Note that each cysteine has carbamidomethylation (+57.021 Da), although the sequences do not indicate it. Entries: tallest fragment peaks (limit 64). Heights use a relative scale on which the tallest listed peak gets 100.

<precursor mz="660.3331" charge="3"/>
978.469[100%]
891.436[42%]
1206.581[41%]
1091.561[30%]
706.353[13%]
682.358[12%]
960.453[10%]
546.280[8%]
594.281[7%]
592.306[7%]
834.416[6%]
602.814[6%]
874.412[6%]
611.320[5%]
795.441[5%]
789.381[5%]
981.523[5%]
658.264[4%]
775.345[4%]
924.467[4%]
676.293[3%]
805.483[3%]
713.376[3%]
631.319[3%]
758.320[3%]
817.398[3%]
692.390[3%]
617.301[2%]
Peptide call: SSLTDRIDISGQNSW[Oxidation]VGK
Confidence: very low
Neutral mass: 1977.977 Da
What each peak is: 546.28 -> y10++; 592.31 -> y5+; 706.35 -> y6+; 834.42 -> y7+; 874.41 -> y8-NH3+; 891.44 -> y8+; 960.45 -> y9-H2O+; 978.47 -> y9+; 1091.56 -> y10+; 1206.58 -> y11+

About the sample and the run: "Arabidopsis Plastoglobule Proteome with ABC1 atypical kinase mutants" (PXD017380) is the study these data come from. Organism of origin: Arabidopsis thaliana. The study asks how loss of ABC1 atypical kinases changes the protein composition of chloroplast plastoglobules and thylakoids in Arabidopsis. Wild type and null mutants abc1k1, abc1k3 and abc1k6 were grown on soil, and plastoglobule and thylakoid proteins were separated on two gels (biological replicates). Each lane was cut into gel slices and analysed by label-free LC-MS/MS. Conditions of this sample: strain: Col-0; time: 2.5 weeks growth; medium: soil, 16 hour photoperiod. The protein sample was treated with trypsin for digestion. Data were collected on Q Exactive.